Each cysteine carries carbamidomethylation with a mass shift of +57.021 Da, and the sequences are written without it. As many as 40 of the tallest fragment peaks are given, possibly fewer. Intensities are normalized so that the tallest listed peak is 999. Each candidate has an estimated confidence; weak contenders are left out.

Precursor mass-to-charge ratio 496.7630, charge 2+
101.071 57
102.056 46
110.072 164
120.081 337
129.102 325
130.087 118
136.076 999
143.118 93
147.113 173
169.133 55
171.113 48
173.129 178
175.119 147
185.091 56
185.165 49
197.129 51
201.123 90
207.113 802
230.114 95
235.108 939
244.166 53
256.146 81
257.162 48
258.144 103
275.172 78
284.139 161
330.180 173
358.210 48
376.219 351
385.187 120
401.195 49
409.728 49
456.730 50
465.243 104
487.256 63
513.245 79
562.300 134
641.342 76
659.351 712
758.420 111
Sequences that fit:
1) YAVPWTQK: confident
Elemental formula: C48H69N11O12
Cleavages seen: 6 of 7
Source protein: UDP-glucuronosyltransferase 1A4 (UGT1A4, P22310)
Position in protein: 80-87
Species: Homo sapiens
Interpreted peaks:
y(1): 147.113
y(2): 275.172
y(3): 376.219
y(4): 562.300
y(5): 659.351
y(5)++: 330.180
y(6): 758.420
b(2): 235.108
y(1)-H2O: 129.102
y(1)-NH3: 130.087
y(2)-H2O: 257.162
y(2)-NH3: 258.144
y(3)-H2O: 358.210
y(5)-H2O: 641.342
a(2): 207.113
AV-CO internal: 143.118
VP-CO internal: 169.133
AV internal: 171.113
VP internal: 197.129
TQ internal: 230.114
PW-CO internal: 256.146
PW internal: 284.139
PWT internal: 385.187
PWTQ internal: 513.245
imm. Q: 101.071
imm. Y: 136.076

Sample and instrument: Sample species: Homo sapiens. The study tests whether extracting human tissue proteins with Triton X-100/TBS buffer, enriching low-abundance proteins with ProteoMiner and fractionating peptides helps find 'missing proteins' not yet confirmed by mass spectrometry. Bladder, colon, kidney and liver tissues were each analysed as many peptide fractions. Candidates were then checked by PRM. Recorded for this sample: material: liver tissue; method: LC-MS/MS, Q Exactive HF. MS/MS fragmentation: HCD.